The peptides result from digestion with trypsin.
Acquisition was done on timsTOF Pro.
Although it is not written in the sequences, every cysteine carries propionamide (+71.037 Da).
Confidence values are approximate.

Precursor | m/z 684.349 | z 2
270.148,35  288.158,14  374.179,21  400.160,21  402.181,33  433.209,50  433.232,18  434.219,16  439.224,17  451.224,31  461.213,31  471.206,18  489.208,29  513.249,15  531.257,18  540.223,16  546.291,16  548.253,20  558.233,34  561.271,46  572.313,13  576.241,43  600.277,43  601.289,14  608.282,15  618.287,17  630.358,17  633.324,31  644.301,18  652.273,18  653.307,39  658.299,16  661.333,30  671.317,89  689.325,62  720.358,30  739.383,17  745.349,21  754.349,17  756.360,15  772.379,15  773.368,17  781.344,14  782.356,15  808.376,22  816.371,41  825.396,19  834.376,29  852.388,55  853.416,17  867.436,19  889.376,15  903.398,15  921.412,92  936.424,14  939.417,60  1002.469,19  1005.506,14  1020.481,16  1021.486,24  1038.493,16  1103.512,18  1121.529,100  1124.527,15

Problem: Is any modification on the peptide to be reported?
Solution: No, there is none to report.

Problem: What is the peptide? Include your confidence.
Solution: {"ASGWSSIYSVTIP": "99%"}

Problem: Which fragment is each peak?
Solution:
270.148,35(?)  288.158,14(int. SSI)  374.179,21(?)  400.160,21(?)  402.181,33(b4+)  433.209,50(?)  433.232,18(?)  434.219,16(?)  439.224,17(?)  451.224,31(?)  461.213,31(a5+)  471.206,18(?)  489.208,29(b5+)  513.249,15(?)  531.257,18(?)  540.223,16(?)  546.291,16(?)  548.253,20(?)  558.233,34(b6-H2O+)  561.271,46(?)  572.313,13(?)  576.241,43(b6+)  600.277,43(?)  601.289,14(?)  608.282,15(?)  618.287,17(?)  630.358,17(?)  633.324,31(?)  644.301,18(?)  652.273,18(?)  653.307,39(?)  658.299,16(?)  661.333,30(a7+)  671.317,89(b7-H2O+)  689.325,62(b7+)  720.358,30(?)  739.383,17(?)  745.349,21(?)  754.349,17(?)  756.360,15(?)  772.379,15(?)  773.368,17(?)  781.344,14(?)  782.356,15(?)  808.376,22(?)  816.371,41(?)  825.396,19(?)  834.376,29(b8-H2O+)  852.388,55(b8+)  853.416,17(?)  867.436,19(?)  889.376,15(?)  903.398,15(?)  921.412,92(b9-H2O+)  936.424,14(?)  939.417,60(b9+)  1002.469,19(?)  1005.506,14(?)  1020.481,16(b10-H2O+)  1021.486,24(?)  1038.493,16(b10+)  1103.512,18(?)  1121.529,100(b11-H2O+)  1124.527,15(?)

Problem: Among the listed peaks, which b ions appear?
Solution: b4, b5, b6, b7, b8, b9 and b10.

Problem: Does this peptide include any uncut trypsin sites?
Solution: No site was missed.

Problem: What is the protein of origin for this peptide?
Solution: Isoform 4 of Septin-8 (SEPTIN8, Q92599-4), residues 430 to 442.

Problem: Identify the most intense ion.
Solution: m/z 1121.529, ion b11-H2O+, the first 11 residues (ASGWSSIYSVT), charge 1+ after loss of water.